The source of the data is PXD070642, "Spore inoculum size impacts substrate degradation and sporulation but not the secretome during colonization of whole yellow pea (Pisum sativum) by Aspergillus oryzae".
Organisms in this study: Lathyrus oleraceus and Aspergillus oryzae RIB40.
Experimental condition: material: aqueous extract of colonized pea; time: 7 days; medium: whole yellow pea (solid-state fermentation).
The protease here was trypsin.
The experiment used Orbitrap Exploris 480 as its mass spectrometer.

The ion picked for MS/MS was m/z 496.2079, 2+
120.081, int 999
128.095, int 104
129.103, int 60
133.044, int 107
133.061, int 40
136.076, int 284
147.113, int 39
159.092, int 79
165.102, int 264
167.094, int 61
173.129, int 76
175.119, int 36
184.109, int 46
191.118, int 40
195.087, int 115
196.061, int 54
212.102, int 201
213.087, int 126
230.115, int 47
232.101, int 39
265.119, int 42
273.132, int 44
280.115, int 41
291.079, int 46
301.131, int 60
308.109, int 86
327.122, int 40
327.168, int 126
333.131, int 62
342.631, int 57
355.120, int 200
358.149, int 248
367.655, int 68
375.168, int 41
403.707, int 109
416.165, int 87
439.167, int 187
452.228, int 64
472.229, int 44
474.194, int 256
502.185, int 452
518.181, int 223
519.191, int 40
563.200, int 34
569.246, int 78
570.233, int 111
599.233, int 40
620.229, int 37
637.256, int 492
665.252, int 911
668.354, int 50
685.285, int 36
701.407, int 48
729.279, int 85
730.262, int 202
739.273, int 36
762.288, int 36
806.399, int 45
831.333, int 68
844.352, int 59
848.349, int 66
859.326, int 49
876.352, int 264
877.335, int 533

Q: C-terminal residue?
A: Residue: proline (P).

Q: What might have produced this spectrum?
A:
1) FC(+57.02)GHYPNP 0.98

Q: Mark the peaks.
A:
imm(F)	120.081
imm(C(cam))	133.044
imm(Y)	136.076
internal GH-CO	167.094
internal GH	195.087
y2-H2O	212.102
y2-NH3	213.087
y2	230.115
a2	280.115
internal HY	301.131
b2	308.109
y3	327.168
b5^2	333.131
internal C(+57.02)GH	355.120
internal YPN	375.168
a4	474.194
b4	502.185
internal C(+57.02)GHY	518.181
a5	637.256
b5	665.252
y7	844.352
b7-NH3	859.326
b7	876.352

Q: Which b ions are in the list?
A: b2, b4, b5 and b7.

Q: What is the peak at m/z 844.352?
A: The peak at m/z 844.352 is assigned to y7, which represents the last 7 residues (CGHYPNP), charge 1+.

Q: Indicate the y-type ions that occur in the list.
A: y2, y3 and y7.

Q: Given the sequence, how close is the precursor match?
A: Since the calculated m/z is 496.2082, the error works out to -0.5 ppm.